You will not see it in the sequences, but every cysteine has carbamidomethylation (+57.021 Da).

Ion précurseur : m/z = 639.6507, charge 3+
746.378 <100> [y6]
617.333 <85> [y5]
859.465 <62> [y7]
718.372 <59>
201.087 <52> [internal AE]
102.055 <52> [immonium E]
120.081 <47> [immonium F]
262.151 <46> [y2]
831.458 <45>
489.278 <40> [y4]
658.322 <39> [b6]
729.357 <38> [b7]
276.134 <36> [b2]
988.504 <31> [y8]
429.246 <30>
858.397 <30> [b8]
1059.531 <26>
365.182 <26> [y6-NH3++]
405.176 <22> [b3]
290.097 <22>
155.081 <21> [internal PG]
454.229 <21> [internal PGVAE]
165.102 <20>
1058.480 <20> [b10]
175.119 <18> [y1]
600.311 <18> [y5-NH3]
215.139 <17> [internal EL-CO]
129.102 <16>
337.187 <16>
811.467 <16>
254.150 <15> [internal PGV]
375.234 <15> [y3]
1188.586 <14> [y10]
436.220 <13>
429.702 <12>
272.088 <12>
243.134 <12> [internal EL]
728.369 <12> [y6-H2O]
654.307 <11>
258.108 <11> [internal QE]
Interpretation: FQEPGVAEAELEQNLSR (firm, 99%)
Modified residues: none | Calculated mass: 1915.9276 Da | Source protein: Bifunctional epoxide hydrolase 2 (EPHX2, P34913) | Taxon: Homo sapiens | Observed mass: 1915.930 Da | Residues whose order the peaks leave open: F1-Q2, P4-V6

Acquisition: Organism: Homo sapiens. Sample details: method: Q Exactive, LC-MS/MS. The peptide ions were fragmented by HCD.